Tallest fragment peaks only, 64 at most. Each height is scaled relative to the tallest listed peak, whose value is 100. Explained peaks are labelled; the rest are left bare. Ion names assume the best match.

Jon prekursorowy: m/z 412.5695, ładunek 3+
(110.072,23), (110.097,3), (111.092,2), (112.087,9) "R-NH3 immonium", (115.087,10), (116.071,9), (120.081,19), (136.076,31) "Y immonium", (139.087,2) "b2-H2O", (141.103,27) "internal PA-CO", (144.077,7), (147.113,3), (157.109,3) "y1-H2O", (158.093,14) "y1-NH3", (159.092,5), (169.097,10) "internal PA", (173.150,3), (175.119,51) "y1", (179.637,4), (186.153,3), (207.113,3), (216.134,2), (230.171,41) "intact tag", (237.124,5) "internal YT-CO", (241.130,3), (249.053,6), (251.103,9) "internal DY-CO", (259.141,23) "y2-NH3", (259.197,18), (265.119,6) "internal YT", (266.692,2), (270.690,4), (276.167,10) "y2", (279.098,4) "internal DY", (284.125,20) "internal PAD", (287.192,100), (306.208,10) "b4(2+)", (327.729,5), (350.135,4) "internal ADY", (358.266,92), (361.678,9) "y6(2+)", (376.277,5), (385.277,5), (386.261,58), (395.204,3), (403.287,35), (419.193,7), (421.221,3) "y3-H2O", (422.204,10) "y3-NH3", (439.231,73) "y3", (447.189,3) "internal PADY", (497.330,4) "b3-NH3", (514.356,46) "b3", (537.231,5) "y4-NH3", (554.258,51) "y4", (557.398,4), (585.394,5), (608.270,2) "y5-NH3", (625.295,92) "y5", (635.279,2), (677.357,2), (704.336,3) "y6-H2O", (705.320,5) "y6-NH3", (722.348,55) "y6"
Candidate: GVK(+229.16)PADYTR
Certainty: very strong
Lower-ranked matches: none
PTMs: a TMT 6/10/11-plex tag on K3
Chemical formula: C52[13C]4H91N14[15N]O16
Monoisotopic mass: 1234.6873 Da
Precursor mass error: -0.5 ppm
Explained intensity: 59%
Order not shown by the fragments: G1-K3

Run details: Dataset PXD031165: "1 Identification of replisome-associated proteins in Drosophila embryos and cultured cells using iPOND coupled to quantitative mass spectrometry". Taxon: Drosophila melanogaster. Enzymatic digestion was performed using trypsin. The experiment used HCD for fragmentation.